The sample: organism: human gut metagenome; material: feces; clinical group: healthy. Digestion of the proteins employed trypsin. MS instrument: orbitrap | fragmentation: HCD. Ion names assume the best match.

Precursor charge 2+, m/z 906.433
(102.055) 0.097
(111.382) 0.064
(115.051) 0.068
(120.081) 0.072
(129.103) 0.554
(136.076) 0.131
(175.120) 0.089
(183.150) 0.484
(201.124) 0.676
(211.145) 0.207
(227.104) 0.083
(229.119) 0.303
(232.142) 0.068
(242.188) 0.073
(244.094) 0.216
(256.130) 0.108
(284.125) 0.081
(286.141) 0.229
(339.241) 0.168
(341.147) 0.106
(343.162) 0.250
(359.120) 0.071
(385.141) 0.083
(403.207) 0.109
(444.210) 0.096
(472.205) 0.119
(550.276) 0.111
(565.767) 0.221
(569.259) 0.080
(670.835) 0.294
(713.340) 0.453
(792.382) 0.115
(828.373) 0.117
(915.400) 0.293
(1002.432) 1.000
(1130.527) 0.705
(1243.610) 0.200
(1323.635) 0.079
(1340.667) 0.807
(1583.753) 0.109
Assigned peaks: E immonium at 102.055; int(GG) at 115.051; F immonium at 120.081; Y immonium at 136.076; y1 at 175.120; int(PI-28) at 183.150; a2 at 201.124; int(PI) at 211.145; int(EP) at 227.104; b2 at 229.119; y2 at 232.142; int(IK) at 242.188; int(GGE) at 244.094; int(GEP) at 284.125; b3 at 286.141; int(PIK) at 339.241; int(GGEP) at 341.147; b4 at 343.162; y4 at 403.207; a5 at 444.210; b5 at 472.205; y5 at 550.276; y10^2+ at 565.767; b6 at 569.259; y12^2+ at 670.835; y6 at 713.340; y15^2+ at 792.382; y7 at 828.373; y8 at 915.400; y9 at 1002.432; y10 at 1130.527; y11 at 1243.610; y12-17 at 1323.635; y12 at 1340.667; y15 at 1583.753
Rank 1: DLGGEPIKSSDYFGNGR - very high
PTMs: none | Monoisotopic mass: 1810.8486 Da | Intensity explained: 90% | Bond coverage: 14 of 16 | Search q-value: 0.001 | Cleavage: one end was not made by the enzyme | Order not shown by the fragments: D1-L2, G14-N15